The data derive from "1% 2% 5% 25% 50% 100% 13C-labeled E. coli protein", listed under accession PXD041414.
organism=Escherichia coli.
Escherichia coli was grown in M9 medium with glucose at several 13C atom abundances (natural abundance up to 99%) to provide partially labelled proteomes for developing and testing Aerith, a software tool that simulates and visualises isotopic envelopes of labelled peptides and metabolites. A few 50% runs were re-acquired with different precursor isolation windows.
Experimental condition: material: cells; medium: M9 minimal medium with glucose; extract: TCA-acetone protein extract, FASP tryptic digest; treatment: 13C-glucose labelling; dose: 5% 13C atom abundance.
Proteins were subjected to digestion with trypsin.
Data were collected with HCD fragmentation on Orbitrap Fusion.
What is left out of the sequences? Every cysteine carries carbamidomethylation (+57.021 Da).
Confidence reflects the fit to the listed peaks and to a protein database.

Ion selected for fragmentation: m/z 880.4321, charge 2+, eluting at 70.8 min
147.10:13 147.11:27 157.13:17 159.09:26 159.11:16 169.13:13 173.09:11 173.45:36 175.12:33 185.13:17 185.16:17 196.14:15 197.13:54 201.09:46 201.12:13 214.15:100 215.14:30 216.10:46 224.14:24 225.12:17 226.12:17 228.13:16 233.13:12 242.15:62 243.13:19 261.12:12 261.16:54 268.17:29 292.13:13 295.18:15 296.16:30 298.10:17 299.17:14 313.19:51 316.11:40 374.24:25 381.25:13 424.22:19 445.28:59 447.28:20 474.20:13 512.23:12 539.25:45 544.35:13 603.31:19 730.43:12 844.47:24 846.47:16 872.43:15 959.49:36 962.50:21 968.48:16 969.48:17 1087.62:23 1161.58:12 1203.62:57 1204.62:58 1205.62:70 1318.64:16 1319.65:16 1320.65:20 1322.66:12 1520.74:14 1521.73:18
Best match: QLAEDPFN[+0.9840]NWVALNK, 0.95
Modifications: deamidation on N8; Chemical formula: C80H118N20O25; Explained intensity: 64%; Backbone bonds with an ion: 12 of 14; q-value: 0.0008; Source protein: Small ribosomal subunit protein bS1 (rpsA, P0AG69); Precursor neutral mass: 1758.850 Da
Ion assignments: 147.11: y1 | 261.16: y2 | 374.24: y3 | 445.28: y4 | 544.35: y5 | 730.43: y6 | 844.47: y7 | 959.49: y8 | 1203.62: y10 | 1318.64: y11 | 242.15: b2 | 313.19: b3 | 224.14: b2-18 | 225.12: b2-17 | 295.18: b3-18 | 296.16: b3-17 | 424.22: b4-18 | 539.25: b5-18 | 214.15: a2 | 157.13: LA-28 internal | 173.09: AE-28 internal | 185.13: LA internal | 201.09: AE internal | 228.13: LN internal | 298.10: AED-18 internal | 299.17: ALN internal | 316.11: AED internal | 474.20: PFN[+0.9840]N internal | 159.09: imm W | 1204.62: y10 iso1 | 1205.62: y10 iso2 | 1319.65: y11 iso1 | 1320.65: y11 iso2